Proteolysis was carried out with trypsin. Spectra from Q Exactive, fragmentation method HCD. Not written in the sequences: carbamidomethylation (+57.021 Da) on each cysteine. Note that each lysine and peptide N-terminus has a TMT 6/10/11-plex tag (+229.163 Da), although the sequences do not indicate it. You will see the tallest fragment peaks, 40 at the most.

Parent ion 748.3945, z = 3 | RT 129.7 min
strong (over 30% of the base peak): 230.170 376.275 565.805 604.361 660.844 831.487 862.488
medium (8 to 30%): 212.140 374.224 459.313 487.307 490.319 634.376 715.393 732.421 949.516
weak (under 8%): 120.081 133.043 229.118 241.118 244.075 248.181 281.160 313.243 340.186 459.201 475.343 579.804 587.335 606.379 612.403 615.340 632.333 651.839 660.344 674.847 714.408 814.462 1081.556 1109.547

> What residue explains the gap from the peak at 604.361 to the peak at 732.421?
The spacing of 128.060 matches glutamine (Q), whose residue mass is 128.059.

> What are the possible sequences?
GSIFLDSCM[+15.9949]GVVQNNK (0.90)

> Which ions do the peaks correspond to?
immonium F: 120.081
immonium C(cam): 133.043
int LD: 229.118
whole tag: 230.170
b2: 374.224
y1: 376.275
a3: 459.313
b3: 487.307
y2: 490.319
y3-NH3: 587.335
y3: 604.361
a4: 606.379
b4: 634.376
y4-H2O: 714.408
y4-NH3: 715.393
y4: 732.421
y5-NH3: 814.462
y5: 831.487
b6: 862.488
b7: 949.516
a8: 1081.556
b8: 1109.547

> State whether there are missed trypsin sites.
Missed cleavages: none.

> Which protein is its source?
Dedicator of cytokinesis protein 9 (DOCK9, Q9BZ29), residues 228 to 243.

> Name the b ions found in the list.
b2, b3, b4, b6, b7 and b8.

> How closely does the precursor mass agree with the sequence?
The expected m/z is 748.3903, making the error +5.6 ppm.